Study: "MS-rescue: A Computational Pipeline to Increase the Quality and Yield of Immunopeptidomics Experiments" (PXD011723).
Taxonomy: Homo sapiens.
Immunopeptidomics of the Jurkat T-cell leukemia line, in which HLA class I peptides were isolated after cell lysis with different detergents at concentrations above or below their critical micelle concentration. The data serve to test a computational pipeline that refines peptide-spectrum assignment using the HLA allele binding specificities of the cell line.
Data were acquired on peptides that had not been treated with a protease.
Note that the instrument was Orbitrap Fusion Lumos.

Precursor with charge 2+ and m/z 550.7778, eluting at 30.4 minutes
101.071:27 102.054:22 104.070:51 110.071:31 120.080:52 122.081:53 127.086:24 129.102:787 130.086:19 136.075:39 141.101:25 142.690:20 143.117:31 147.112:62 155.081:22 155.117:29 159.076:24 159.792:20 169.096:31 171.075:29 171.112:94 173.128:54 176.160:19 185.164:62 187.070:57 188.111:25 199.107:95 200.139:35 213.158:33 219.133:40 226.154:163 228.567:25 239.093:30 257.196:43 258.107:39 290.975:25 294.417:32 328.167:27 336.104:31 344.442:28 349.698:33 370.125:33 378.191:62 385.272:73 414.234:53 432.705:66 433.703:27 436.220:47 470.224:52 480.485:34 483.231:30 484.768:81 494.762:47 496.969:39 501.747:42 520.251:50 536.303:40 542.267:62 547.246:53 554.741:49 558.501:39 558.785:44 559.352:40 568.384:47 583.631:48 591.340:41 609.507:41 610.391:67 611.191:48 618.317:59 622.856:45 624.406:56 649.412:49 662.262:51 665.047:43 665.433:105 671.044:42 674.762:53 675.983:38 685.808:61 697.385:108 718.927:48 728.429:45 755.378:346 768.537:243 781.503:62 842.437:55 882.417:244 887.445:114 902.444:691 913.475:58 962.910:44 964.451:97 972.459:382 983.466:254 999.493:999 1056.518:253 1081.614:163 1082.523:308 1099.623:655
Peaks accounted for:
ion	m/z
y2 +TV	219.13
y5 +RDQ	618.32
y6 +H	755.38
y6++	378.19
y7 +F	902.44
y8 +P	999.49
b2 +TP	199.11
b4 +FH	483.23
b7 +RDQ	882.42
b8 +T	983.47
b3-H2O	328.17
b7-H2O++	432.71
a2	171.11
p-NH3++	542.27
imm. Q	101.07
imm. H	110.07
imm. F	120.08
ID: TPFHRDQTV (99%)
Modified residues: none
Formula: C48H73N15O15
Explained intensity: 33%
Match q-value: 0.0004
Measured neutral mass: 1099.541 Da
Order not shown by the fragments: R5-Q7